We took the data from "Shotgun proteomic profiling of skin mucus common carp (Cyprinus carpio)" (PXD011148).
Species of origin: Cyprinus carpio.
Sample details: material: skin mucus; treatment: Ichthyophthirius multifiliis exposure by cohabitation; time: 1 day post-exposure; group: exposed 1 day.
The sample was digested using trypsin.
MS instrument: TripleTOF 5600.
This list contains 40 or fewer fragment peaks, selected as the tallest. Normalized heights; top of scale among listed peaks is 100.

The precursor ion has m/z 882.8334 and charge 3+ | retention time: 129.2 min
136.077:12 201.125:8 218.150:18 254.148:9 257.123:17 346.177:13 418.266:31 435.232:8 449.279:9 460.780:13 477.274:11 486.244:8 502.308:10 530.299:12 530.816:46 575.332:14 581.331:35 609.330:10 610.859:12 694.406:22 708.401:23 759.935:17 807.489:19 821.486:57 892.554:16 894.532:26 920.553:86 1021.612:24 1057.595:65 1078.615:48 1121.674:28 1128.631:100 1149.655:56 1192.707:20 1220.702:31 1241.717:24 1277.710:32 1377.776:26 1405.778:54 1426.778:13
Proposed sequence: [+42.0106]-AEPIRVLVTGAAGQIAYSLLYSIAK
Estimated confidence: 99%
Molecular formula: C122H200N30O35
Theoretical neutral mass: 2645.4792 Da
Error: -0.3 ppm
Cleavages seen: 18 of 24
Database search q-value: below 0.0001
Fragment annotation: 136.077 -> immonium Y, 201.125 -> y2-NH3, 218.150 -> y2, 257.123 -> int(AGQ), 418.266 -> y4, 435.232 -> b4-H2O, 460.780 -> b8²⁺, 502.308 -> b9-H2O²⁺, 530.816 -> b10-H2O²⁺, 575.332 -> b11²⁺, 581.331 -> y5, 609.330 -> b5, 610.859 -> b12²⁺, 694.406 -> y6, 708.401 -> b6, 759.935 -> b15²⁺, 807.489 -> y7, 821.486 -> b7, 892.554 -> a8, 894.532 -> y8, 920.553 -> b8, 1021.612 -> b9, 1057.595 -> y9, 1078.615 -> b10, 1128.631 -> y10, 1149.655 -> b11, 1192.707 -> a12, 1220.702 -> b12, 1241.717 -> y11, 1277.710 -> b13, 1377.776 -> a14, 1405.778 -> b14, 1426.778 -> y13